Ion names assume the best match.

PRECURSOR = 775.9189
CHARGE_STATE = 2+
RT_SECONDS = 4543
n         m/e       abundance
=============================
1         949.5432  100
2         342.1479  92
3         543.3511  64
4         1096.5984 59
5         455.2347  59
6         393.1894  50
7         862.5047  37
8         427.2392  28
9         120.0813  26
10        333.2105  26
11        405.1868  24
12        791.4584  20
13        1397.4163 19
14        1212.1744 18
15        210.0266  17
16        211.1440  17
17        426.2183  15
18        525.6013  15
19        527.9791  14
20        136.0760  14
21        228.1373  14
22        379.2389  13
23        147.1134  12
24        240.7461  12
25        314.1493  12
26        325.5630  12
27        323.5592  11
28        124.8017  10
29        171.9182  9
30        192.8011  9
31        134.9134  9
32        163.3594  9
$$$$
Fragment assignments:
y1 +K: 147.1134
y3 +SV: 333.2105
y5 +PL: 543.3511
y7 +TF: 791.4584
y8 +A: 862.5047
y9 +S: 949.5432
y10 +F: 1096.5984
b3 +(pyro)-QVM: 342.1479
b4 +L: 455.2347
a3: 314.1493
a4: 427.2392
PL internal: 211.1440
imm(F): 120.0813
Ranked matches:
1) (pyro)-QVMLFSATFPLSVK 99%
Monoisotopic mass: 1549.8214 Da
Backbone bonds with an ion: 8 of 13
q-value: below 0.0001

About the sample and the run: Origin (species): Fusarium graminearum. Experimental condition: extract: stress granule-enriched fraction. Digestion enzyme: trypsin. Analysis was carried out on Q Exactive.